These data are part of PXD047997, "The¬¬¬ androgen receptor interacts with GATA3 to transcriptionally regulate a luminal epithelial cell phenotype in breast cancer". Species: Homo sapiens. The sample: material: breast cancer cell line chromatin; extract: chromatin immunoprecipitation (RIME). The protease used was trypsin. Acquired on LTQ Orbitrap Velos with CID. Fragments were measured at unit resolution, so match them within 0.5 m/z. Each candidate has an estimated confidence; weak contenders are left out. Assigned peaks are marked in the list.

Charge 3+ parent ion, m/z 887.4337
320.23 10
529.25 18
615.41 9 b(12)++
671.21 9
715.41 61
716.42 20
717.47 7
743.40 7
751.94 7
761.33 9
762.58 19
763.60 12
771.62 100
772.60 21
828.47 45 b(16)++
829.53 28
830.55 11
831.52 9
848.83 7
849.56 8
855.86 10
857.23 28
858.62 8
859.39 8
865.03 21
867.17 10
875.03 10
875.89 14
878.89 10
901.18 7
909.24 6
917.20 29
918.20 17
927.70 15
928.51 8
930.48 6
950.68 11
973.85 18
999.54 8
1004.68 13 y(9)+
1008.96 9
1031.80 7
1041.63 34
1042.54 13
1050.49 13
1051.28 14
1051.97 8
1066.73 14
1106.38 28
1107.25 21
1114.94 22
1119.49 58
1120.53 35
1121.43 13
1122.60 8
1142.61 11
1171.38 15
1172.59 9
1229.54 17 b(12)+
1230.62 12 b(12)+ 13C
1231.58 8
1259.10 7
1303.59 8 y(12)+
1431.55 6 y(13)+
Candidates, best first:
#1 ITDSEASKPKDGQDAIAQ[Deamidated]SPEKESK (confidence 0.20)
#2 ITDSEASKPKDGQ[Deamidated]DAIAQSPEKESK (confidence 0.05)
#3 something else (confidence 0.75)
The site of the modification is ambiguous.
Precursor neutral mass: 2659.279 Da